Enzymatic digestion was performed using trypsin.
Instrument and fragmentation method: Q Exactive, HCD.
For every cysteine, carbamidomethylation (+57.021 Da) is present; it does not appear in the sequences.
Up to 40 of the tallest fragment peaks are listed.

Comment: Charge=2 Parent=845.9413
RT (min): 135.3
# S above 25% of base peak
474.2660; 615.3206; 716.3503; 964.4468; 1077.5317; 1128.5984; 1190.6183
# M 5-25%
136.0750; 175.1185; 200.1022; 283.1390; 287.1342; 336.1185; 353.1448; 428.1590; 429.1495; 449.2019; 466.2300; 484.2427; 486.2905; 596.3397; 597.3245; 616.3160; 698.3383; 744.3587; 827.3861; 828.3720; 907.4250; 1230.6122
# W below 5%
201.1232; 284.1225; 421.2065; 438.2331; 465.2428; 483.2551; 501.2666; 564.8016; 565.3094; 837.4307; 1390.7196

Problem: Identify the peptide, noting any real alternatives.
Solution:
  QATSLLLGYEPNTAGR | 0.99

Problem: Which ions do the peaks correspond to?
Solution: {"136.0750": "imm Y", "175.1185": "y1", "200.1022": "b2", "201.1232": "SL internal", "283.1390": "b3-H2O", "284.1225": "b3-NH3", "287.1342": "NTA internal", "483.2551": "b5-H2O", "484.2427": "b5-NH3", "501.2666": "b5", "596.3397": "b6-H2O", "597.3245": "b6-NH3", "615.3206": "y6", "744.3587": "y7", "837.4307": "precursor-NH3^2", "907.4250": "y8", "964.4468": "y9", "1077.5317": "y10", "1190.6183": "y11", "1390.7196": "y13"}

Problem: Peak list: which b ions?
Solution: b2 and b5.

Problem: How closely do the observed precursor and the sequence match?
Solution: The calculated value is m/z 845.9416, and the resulting error is -0.3 ppm.